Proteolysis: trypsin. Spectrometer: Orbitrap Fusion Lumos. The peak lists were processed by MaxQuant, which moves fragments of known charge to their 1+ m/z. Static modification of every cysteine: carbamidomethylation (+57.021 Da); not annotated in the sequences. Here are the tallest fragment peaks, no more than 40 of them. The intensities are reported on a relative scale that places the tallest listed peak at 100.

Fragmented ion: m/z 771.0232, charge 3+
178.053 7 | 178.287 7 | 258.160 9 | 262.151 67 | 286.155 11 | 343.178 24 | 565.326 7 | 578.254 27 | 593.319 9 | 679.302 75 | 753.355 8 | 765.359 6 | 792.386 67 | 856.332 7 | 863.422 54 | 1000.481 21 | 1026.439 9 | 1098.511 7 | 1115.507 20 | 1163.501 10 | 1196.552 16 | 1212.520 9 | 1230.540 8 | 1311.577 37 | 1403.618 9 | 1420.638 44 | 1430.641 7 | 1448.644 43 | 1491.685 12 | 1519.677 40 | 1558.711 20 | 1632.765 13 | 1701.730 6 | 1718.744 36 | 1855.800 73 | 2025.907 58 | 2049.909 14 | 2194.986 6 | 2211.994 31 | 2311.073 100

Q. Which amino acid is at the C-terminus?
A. Residue: arginine (R).

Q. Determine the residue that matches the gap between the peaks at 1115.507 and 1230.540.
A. The gap is 115.033, which matches aspartate (D), residue mass 115.027.

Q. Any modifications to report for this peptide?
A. The answer is no.

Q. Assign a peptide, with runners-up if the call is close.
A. VWGLHCSQLDDHAITGGSDSR
Chance of being right: 99%

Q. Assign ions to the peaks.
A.
258.160 → a2
262.151 → y2
286.155 → b2
343.178 → b3
565.326 → a5
578.254 → y6
593.319 → b5
679.302 → y7
753.355 → b6
792.386 → y8
863.422 → y9
1000.481 → y10
1115.507 → y11
1196.552 → b10
1212.520 → y12-18
1230.540 → y12
1311.577 → b11
1420.638 → a12
1430.641 → b12-18
1448.644 → b12
1491.685 → a13
1519.677 → b13
1558.711 → y15
1632.765 → b14
1701.730 → y16-17
1718.744 → y16
1855.800 → y17
2025.907 → y19
2049.909 → b19
2211.994 → y20